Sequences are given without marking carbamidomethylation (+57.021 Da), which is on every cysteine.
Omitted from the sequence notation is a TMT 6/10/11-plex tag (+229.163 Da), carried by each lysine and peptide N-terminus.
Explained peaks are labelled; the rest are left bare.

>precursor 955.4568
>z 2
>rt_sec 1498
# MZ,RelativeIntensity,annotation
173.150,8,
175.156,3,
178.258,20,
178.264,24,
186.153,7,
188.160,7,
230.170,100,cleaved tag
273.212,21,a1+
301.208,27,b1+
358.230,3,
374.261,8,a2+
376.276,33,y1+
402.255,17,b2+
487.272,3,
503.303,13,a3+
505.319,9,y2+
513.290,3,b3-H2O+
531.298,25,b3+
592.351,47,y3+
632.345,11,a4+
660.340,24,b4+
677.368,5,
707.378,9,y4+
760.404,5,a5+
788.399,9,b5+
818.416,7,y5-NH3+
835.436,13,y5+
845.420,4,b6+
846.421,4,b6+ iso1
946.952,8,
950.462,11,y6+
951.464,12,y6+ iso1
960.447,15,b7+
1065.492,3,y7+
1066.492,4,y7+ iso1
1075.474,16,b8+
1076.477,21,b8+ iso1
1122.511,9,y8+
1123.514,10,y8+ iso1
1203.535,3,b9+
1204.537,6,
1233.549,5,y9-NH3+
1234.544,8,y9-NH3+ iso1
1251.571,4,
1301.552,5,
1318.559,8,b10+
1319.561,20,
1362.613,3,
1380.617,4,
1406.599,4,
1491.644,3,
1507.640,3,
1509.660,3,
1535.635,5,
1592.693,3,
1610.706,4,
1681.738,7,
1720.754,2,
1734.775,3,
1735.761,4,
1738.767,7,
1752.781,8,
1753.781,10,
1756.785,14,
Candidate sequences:
1. ATEEQGDDQDSEK [very high]
PTMs: only the fixed ones | Chemical formula: C71[13C]8H126N18[15N]2O34 | Monoisotopic mass: 1908.8954 Da | Bonds covered: 12 of 12 | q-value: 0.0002 | Neutral mass: 1908.899 Da | Order taken from the database: none

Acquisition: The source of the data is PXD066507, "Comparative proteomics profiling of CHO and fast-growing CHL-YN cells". In terms of species, the sample is from Cricetulus griseus. Recorded for this sample: tmt channels: CHO-K1-IgG cells, CHL-YN-IgG cells, lung tissue (triplicates); fraction: 12. Proteolytic enzyme: trypsin. The fragmentation method was HCD, and the measurements were made on Orbitrap Fusion Lumos.